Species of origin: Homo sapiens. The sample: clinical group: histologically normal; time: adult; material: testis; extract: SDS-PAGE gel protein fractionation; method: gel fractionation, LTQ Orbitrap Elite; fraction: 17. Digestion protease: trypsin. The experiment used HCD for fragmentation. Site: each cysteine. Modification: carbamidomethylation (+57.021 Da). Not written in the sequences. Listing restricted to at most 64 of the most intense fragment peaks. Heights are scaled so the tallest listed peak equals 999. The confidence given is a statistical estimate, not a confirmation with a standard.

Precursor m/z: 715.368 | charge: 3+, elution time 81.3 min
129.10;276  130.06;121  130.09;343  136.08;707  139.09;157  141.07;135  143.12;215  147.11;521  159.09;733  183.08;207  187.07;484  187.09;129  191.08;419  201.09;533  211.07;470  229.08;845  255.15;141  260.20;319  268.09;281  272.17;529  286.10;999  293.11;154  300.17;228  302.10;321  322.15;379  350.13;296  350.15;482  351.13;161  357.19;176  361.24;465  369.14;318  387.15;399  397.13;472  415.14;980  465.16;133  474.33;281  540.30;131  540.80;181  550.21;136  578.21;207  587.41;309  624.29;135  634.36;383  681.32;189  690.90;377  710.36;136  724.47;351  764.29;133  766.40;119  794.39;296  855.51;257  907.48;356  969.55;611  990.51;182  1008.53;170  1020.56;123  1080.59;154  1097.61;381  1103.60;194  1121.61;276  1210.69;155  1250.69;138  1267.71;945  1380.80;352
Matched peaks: 147.11: y1 | 260.20: y2 | 361.24: y3 | 474.33: y4 | 587.41: y5 | 724.47: y6 | 855.51: y7 | 969.55: y8 | 1097.61: y9 | 1210.69: y10 | 1267.71: y11 | 634.36: y11++ | 1380.80: y12 | 690.90: y12++ | 229.08: b2 | 286.10: b3 | 415.14: b4 | 578.21: b5 | 764.29: b6 | 129.10: y1-H2O | 130.09: y1-NH3 | 1080.59: y9-NH3 | 540.30: y9-H2O++ | 540.80: y9-NH3++ | 1250.69: y11-NH3 | 211.07: b2-H2O | 268.09: b3-H2O | 397.13: b4-H2O | 201.09: a2 | 387.15: a4 | 550.21: a5 | 187.07: internal GE | 272.17: internal WL-CO | 293.11: internal EY | 300.17: internal WL | 302.10: internal DGE | 322.15: internal YW-CO | 350.13: internal GEY | 350.15: internal YW | 357.19: internal WLG | 465.16: internal DGEY | 136.08: imm(Y) | 159.09: imm(W)
Putative peptide: [+42.0106]-ADGEYWLGLQNMHLLTLK
Confidence: 0.99
Modified residues: acetylation on the N-terminus; Formula: C98H150N24O28S; From protein: Microfibril-associated glycoprotein 4 (MFAP4, P55083); Neutral mass: 2143.082 Da; Residues whose order the peaks leave open: A1-D2